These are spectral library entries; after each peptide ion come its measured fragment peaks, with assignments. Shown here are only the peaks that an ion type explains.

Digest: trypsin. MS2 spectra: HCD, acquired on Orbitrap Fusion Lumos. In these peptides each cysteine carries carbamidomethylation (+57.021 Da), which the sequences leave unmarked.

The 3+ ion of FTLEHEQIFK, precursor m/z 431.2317
#1 x=110.072 y=4 <immonium H>
#2 x=120.082 y=100 <immonium F>
#3 x=129.103 y=14 <y1-H2O>
#4 x=130.088 y=8 <y1-NH3>
#5 x=147.114 y=14 <y1>
#6 x=221.129 y=8 <a2>
#7 x=249.125 y=13 <b2>
#8 x=294.183 y=10 <y2>
#9 x=395.171 y=4 <int. HEQ>
#10 x=401.220 y=9 <y6²⁺>
#11 x=407.266 y=3 <y3>
#12 x=456.737 y=6 <y7-H2O²⁺>
#13 x=465.746 y=3 <y7²⁺>
#14 x=508.259 y=5 <int. HEQI>
#15 x=524.218 y=4 <int. EHEQ>
#16 x=535.330 y=4 <y4>
#17 x=664.372 y=6 <y5>
#18 x=801.430 y=8 <y6>
#19 x=930.482 y=4 <y7>
Match probability: 99%

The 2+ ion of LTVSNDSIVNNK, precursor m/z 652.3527
#1 x=129.103 y=46 <y1-H2O>
#2 x=130.087 y=17 <y1-NH3>
#3 x=147.114 y=17 <y1>
#4 x=173.129 y=32 <int. TV-CO>
#5 x=183.115 y=12 <int. TV-H2O>
#6 x=187.108 y=9 <int. VS>
#7 x=187.146 y=74 <a2>
#8 x=197.131 y=73 <b2-H2O>
#9 x=201.125 y=18 <int. TV>
#10 x=215.141 y=56 <b2>
#11 x=230.078 y=9 <int. ND>
#12 x=244.132 y=14 <y2-NH3>
#13 x=261.157 y=25 <y2>
#14 x=296.198 y=21 <b3-H2O>
#15 x=317.111 y=15 <int. SND>
#16 x=358.174 y=14 <y3-NH3>
#17 x=375.201 y=61 <y3>
#18 x=457.245 y=14 <y4-NH3>
#19 x=474.271 y=67 <y4>
#20 x=587.357 y=15 <y5>
#21 x=674.387 y=23 <y6>
#22 x=789.424 y=18 <y7>
#23 x=903.463 y=33 <y8>
#24 x=973.471 y=20 <y9-NH3>
#25 x=990.495 y=100 <y9>
#26 x=1089.558 y=46 <y10>
#27 x=1190.625 y=19 <y11>
Match probability: 99%

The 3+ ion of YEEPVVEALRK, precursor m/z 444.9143
#1 x=129.104 y=13 <y1-H2O>
#2 x=136.077 y=100 <immonium Y>
#3 x=147.114 y=10 <y1>
#4 x=169.135 y=32 <int. PV-CO>
#5 x=197.130 y=22 <int. PV>
#6 x=201.125 y=6 <int. VE-CO>
#7 x=229.121 y=6 <int. VE>
#8 x=231.098 y=8 <int. EE-CO>
#9 x=259.095 y=6 <int. EE>
#10 x=265.121 y=45 <a2>
#11 x=293.116 y=27 <b2>
#12 x=296.199 y=5 <int. PVV>
#13 x=299.689 y=5 <y5-H2O²⁺>
#14 x=303.216 y=5 <y2>
#15 x=416.305 y=9 <y3>
#16 x=422.161 y=12 <b3>
#17 x=456.291 y=25 <y8²⁺>
#18 x=487.339 y=40 <y4>
#19 x=511.809 y=13 <y9-H2O²⁺>
#20 x=519.210 y=8 <b4>
#21 x=598.375 y=9 <y5-H2O>
#22 x=616.384 y=80 <y5>
#23 x=618.281 y=7 <b5>
#24 x=715.454 y=75 <y6>
#25 x=814.521 y=19 <y7>
#26 x=911.577 y=19 <y8>
Match probability: 99%